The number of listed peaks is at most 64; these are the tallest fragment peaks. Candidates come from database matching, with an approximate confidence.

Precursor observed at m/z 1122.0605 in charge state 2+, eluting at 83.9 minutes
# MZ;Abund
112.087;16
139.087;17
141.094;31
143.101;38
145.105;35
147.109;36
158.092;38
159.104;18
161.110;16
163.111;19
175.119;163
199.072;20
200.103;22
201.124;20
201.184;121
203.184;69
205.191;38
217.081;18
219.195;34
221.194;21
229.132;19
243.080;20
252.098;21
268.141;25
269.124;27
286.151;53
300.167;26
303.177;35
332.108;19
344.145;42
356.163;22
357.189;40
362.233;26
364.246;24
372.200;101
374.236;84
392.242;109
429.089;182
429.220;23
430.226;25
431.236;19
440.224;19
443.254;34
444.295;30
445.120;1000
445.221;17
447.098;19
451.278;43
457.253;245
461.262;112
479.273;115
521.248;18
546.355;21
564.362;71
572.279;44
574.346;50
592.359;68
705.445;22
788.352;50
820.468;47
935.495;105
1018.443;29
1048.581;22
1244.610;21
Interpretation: (+304.21)-SSLLDDLLTESEDM(+15.99)AQR [90%]
PTMs: an iTRAQ 8-plex tag on the N-terminus and oxidation on M14
Chemical formula: C85[13C]7H155N24[15N]O37S
Precursor mass error: +5.5 ppm
Bond coverage: 10 of 16
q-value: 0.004
Protein match: Dynamin-1-like protein (Dnm1l, O35303)
Position in protein: 712-728
Neutral mass: 2242.106 Da
Residues the ladder does not order: L8-D13, M14-A15
Assigned peaks: R-NH3 immonium at 112.087; y1-NH3 at 158.092; y1 at 175.119; y2-NH3 at 286.151; y2 at 303.177; internal SED at 332.108; internal LDD at 344.145; y3-NH3 at 357.189; a1 at 364.246; b1 at 392.242; internal DLLT at 443.254; a2 at 451.278; y4-CH4SO at 457.253; b2-H2O at 461.262; b2 at 479.273; y4 at 521.248; a3 at 564.362; y5-CH4SO at 572.279; b3-H2O at 574.346; b3 at 592.359; b4 at 705.445; y7-CH4SO at 788.352; b5 at 820.468; b6 at 935.495; y9-CH4SO at 1018.443; b7 at 1048.581; y11-CH4SO at 1244.610

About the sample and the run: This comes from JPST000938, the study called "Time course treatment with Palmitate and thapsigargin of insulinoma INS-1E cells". Sample from Rattus rattus. Sample details: material: INS-1E insulinoma cells; strain: INS-1E. Digestion: trypsin. The measurements used LTQ Orbitrap Velos as the mass spectrometer and HCD for fragmentation.